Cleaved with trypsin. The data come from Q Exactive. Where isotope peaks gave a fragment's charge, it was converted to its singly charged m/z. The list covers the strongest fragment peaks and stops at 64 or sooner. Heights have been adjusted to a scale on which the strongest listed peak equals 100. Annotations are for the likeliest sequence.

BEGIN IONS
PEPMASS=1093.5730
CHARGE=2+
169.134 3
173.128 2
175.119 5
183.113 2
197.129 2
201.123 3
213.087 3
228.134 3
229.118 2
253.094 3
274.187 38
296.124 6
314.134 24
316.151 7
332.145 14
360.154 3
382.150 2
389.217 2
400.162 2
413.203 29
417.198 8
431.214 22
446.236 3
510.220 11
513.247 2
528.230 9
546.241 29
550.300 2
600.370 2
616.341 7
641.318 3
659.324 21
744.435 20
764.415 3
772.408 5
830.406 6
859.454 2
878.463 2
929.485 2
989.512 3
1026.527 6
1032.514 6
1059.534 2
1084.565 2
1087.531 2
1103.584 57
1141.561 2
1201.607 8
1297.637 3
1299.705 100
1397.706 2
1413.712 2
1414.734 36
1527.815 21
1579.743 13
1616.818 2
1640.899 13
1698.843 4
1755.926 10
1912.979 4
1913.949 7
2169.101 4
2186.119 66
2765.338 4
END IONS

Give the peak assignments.
175.119 = y1 | 274.187 = y2 | 389.217 = y3 | 446.236 = y4 | 616.341 = y6 | 744.435 = y7 | 1103.584 = y10 | 1299.705 = y12 | 1414.734 = y13 | 1527.815 = y14 | 764.415 = y14^2+ | 1640.899 = y15 | 1755.926 = y16 | 878.463 = y16^2+ | 332.145 = b3 | 431.214 = b4 | 546.241 = b5 | 659.324 = b6 | 772.408 = b7 | 989.512 = y9-NH3 | 1397.706 = y13-NH3 | 213.087 = b2-H2O | 314.134 = b3-H2O | 413.203 = b4-H2O | 528.230 = b5-H2O | 641.318 = b6-H2O | 1084.565 = parent-H2O^2+ | 2186.119 = parent | 169.134 = internal-PV-CO | 173.128 = internal-TV-CO | 183.113 = internal-TV-H2O | 197.129 = internal-PV | 201.123 = internal-TV | 228.134 = internal-GIG | 229.118 = internal-DI | 316.151 = internal-TVD | 360.154 = internal-PFD | 417.198 = internal-TTVD

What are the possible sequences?
1. (+42.01)-STTVDIIDPVPFDKGIGDVR - near certain

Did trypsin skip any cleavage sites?
The peptide has 1, after K14.

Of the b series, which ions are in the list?
b3, b4, b5, b6 and b7.